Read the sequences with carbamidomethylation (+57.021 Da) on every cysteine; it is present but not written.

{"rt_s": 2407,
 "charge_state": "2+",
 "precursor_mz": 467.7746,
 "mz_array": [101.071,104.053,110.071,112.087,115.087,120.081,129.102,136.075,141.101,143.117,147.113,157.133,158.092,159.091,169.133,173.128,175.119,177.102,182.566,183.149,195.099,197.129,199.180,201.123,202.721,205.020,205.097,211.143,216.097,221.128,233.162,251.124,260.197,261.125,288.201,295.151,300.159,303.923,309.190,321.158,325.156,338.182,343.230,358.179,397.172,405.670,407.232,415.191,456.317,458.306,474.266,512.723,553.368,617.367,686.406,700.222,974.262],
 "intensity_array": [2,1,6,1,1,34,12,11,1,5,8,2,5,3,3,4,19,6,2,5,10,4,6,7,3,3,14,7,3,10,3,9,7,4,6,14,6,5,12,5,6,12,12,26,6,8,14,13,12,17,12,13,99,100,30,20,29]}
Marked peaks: 147.113 (y1); 260.197 (y2); 407.232 (y3); 617.367 (y5); 309.190 (y5(2+)); 205.097 (b2); 129.102 (y1-H2O); 456.317 (y4-CH4SO); 553.368 (y5-CH4SO); 177.102 (a2); 358.179 (int PLM[Oxidation]); 104.053 (immonium M); 120.081 (immonium F)
Leading candidate: FGLPLM[Oxidation]LK
Reliability: 0.98
Could also be: none
Modifications: oxidation on M6
Formula: C45H75N9O10S
Calculated monoisotopic mass: 933.5358 Da
Explained intensity: 49%
Bond coverage: 5 of 7
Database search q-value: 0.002
From protein: ATP-grasp domain-containing protein (PPAR00522_LOCUS8737, A0A7S0V287)

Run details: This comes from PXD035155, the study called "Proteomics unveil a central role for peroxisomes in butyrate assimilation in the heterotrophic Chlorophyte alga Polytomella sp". The biological source of the sample is Polytomella sp. SAG 198.80. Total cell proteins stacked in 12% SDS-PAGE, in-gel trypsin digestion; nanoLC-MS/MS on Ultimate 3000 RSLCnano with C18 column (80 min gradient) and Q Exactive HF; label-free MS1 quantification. Cleavage enzyme: trypsin. The mass spectrometer was Q Exactive HF.